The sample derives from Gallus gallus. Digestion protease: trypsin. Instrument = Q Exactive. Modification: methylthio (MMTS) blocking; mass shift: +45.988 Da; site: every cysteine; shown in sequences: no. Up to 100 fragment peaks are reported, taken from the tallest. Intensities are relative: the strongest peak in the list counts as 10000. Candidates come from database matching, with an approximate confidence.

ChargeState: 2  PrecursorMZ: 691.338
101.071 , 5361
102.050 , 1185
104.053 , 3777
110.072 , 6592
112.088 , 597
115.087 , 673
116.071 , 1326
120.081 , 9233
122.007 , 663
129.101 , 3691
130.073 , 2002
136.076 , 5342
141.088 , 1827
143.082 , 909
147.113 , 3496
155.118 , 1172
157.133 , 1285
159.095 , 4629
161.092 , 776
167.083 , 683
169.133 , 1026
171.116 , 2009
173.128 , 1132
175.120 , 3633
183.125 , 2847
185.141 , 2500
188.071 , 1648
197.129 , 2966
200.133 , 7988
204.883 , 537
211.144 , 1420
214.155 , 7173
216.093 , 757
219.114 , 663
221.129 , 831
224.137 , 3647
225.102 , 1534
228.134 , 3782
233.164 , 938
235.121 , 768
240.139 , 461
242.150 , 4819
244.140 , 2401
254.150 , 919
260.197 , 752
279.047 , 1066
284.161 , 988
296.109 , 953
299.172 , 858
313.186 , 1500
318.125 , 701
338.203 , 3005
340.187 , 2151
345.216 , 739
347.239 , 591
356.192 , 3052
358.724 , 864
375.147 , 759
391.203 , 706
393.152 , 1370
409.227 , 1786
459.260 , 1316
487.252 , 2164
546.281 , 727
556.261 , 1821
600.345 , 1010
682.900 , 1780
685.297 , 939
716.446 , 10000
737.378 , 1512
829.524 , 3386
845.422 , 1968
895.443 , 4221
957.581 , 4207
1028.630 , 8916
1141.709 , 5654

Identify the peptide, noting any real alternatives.
NLQMPIEFICK
Match confidence: 99%
Not ruled out: none

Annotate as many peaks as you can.
* 101.071 = immonium Q
* 104.053 = immonium M
* 120.081 = immonium F
* 129.101 = y1-H2O
* 147.113 = y1
* 228.134 = b2
* 296.109 = y2
* 356.192 = b3
* 556.261 = y4
* 895.443 = y7

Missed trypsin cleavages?
The peptide contains none.

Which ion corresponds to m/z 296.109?
It is y2 at m/z 296.109: the last 2 residues (CK), charge 1+.

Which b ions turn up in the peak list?
b2 and b3.

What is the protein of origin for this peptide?
RING-type E3 ubiquitin transferase (RNF213, A0A8V1ALH0), residues 3903 to 3913.